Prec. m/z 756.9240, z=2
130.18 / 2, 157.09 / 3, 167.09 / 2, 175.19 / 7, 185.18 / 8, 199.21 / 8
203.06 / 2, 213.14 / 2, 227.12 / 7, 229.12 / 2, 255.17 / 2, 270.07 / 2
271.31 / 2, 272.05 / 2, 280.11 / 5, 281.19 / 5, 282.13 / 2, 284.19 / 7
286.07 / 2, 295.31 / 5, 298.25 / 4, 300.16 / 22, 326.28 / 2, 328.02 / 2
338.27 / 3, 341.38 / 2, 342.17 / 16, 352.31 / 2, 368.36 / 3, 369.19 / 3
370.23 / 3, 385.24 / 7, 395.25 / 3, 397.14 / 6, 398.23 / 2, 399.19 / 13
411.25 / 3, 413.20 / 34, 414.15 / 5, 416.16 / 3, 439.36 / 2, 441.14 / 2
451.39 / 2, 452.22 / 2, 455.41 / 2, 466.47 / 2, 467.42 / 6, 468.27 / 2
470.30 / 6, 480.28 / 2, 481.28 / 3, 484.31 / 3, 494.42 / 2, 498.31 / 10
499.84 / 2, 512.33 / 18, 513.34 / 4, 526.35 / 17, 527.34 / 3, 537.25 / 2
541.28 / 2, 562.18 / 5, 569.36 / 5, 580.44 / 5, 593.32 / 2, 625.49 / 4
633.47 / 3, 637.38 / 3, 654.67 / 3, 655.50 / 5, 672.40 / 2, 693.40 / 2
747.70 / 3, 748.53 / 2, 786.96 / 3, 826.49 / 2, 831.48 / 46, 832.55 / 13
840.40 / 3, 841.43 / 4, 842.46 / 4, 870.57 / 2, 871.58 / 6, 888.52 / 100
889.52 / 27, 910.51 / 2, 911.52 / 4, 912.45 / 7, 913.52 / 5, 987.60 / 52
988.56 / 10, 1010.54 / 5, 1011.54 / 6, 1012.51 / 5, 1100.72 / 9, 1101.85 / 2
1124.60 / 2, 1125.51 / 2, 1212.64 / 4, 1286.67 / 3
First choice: ILDALVGPTASQATR 0.99
Chemical formula: C65H113N19O22 | Mass error: +1.8 ppm | Matched intensity: 56% | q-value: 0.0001 | From protein: ATP-dependent protease ATPase subunit HslU (hslU, A9W0F3) | Species: Methylorubrum extorquens | Measured neutral mass: 1511.833 Da | Order not fixed by the main ion series: P8-T9, A10-T14
Peaks accounted for:
- 175.19: y1
- 199.21: a2
- 227.12: b2
- 342.17: b3
- 385.24: a4
- 395.25: b4-H2O
- 413.20: b4
- 414.15: b4 iso1
- 498.31: a5
- 526.35: b5
- 527.34: b5 iso1
- 625.49: b6
- 633.47: y6
- 831.48: y8
- 832.55: y8 iso1
- 888.52: y9
- 889.52: y9 iso1
- 987.60: y10
- 988.56: y10 iso1
- 1100.72: y11
- 1101.85: y11 iso1
- 1286.67: y13

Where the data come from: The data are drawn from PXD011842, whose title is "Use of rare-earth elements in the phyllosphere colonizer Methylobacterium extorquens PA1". The sample originates from Methylorubrum extorquens PA1. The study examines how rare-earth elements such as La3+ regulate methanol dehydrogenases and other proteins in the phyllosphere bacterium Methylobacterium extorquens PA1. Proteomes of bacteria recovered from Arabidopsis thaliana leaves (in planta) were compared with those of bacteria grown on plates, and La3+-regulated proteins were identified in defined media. Recorded for this sample: strain: PA1; material: bacterial cells. enzyme=trypsin. Acquisition details: instrument Orbitrap Fusion, fragmentation HCD. Fragments were measured at unit resolution, so match them within 0.5 m/z.